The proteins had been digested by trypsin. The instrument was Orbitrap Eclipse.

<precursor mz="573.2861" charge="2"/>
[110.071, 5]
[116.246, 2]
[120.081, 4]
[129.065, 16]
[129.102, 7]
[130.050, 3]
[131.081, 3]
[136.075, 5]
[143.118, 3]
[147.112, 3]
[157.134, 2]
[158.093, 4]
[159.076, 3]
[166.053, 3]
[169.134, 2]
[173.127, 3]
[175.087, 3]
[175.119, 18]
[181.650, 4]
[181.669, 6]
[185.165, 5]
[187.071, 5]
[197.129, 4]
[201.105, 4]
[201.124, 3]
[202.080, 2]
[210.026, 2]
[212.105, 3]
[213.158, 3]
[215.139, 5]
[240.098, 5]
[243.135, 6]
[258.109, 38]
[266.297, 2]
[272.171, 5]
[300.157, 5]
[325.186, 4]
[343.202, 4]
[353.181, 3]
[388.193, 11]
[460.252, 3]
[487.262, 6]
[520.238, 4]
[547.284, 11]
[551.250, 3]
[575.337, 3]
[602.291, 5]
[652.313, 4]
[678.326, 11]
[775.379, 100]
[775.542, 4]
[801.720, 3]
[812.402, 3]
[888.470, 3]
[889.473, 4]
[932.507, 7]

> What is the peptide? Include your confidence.
AGELPMSAVDR - secure

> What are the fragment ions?
129.065 -> b2; 131.081 -> int. SA-CO; 158.093 -> y1-NH3; 159.076 -> int. SA; 175.119 -> y1; 187.071 -> int. GE; 215.139 -> int. EL-CO; 240.098 -> b3-H2O; 243.135 -> int. EL; 258.109 -> b3; 300.157 -> int. GEL; 353.181 -> b4-H2O; 388.193 -> y7++; 460.252 -> y4; 547.284 -> y5; 678.326 -> y6; 775.379 -> y7; 888.470 -> y8

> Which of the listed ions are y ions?
y1, y4, y5, y6, y7 and y8.

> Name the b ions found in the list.
b2 and b3.